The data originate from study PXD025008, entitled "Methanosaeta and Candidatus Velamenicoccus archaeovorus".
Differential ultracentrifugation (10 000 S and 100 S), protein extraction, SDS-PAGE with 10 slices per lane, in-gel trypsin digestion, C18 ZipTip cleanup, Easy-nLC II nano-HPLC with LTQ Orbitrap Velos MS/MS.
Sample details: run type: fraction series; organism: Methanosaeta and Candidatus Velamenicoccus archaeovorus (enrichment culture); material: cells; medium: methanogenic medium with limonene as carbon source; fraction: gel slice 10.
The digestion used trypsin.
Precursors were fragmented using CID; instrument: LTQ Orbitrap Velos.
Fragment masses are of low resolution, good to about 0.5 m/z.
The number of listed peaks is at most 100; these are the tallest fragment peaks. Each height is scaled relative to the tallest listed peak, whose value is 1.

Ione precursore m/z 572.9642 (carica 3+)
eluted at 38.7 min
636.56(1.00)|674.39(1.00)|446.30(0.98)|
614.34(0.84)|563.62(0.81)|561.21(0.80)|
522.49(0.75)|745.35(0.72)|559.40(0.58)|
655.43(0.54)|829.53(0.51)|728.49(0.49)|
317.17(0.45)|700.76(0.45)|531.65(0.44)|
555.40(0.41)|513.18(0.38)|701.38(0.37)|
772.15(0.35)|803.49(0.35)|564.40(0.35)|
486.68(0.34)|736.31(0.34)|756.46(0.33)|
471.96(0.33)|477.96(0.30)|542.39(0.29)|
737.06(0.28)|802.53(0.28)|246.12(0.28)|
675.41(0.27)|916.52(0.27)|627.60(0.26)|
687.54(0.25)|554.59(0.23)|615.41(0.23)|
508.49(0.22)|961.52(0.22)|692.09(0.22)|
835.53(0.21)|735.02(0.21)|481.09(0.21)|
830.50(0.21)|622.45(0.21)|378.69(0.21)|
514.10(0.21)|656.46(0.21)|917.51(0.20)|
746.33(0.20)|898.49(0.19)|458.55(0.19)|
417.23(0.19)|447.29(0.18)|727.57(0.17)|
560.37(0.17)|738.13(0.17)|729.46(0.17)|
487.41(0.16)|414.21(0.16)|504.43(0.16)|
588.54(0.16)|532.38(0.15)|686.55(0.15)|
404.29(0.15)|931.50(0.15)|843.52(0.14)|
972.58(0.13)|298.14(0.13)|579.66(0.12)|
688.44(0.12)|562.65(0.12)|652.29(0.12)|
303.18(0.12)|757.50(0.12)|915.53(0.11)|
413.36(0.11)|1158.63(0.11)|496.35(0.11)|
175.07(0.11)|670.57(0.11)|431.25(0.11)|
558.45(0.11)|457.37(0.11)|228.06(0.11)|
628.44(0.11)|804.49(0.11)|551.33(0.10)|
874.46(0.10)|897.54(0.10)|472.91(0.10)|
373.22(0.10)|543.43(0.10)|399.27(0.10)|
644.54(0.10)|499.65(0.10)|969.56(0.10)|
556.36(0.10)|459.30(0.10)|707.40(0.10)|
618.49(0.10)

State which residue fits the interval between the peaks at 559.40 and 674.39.
Here the gap is 114.99, a match for aspartate (D) with its residue mass of 115.03.

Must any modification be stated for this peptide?
None.

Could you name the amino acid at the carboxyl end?
Arginine [R].

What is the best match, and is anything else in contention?
1. DKVAQITSEADLEAAR (prob. 99%)

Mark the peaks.
* 175.07 = y(1)
* 246.12 = y(2)
* 317.17 = y(3)
* 414.21 = b(4)
* 446.30 = y(4)
* 447.29 = y(4) 13C
* 486.68 = b(9)^2+
* 522.49 = b(10)^2+
* 531.65 = y(10)^2+
* 559.40 = y(5)
* 560.37 = y(5) 13C
* 588.54 = y(11)^2+
* 636.56 = b(12)^2+
* 652.29 = y(12)^2+
* 655.43 = b(6)
* 656.46 = b(6) 13C
* 674.39 = y(6)
* 675.41 = y(6) 13C
* 700.76 = b(13)^2+
* 736.31 = b(14)^2+
* 745.35 = y(7)
* 746.33 = y(7) 13C
* 756.46 = b(7)
* 757.50 = b(7) 13C
* 772.15 = b(15)^2+
* 843.52 = b(8)
* 874.46 = y(8)
* 961.52 = y(9)
* 972.58 = b(9)
* 1158.63 = b(11)

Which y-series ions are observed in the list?
y1, y2, y3, y4, y5, y6, y7, y8, y9, y10, y11 and y12.

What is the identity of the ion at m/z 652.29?
The ion at m/z 652.29 is y(12)^2+, corresponding to the last 12 residues (QITSEADLEAAR), charge 2+.

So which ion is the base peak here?
The peak at m/z 636.56 is assigned to b(12)^2+, which represents the first 12 residues (DKVAQITSEADL), charge 2+.

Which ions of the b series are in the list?
b4, b6, b7, b8, b9, b10, b11, b12, b13, b14 and b15.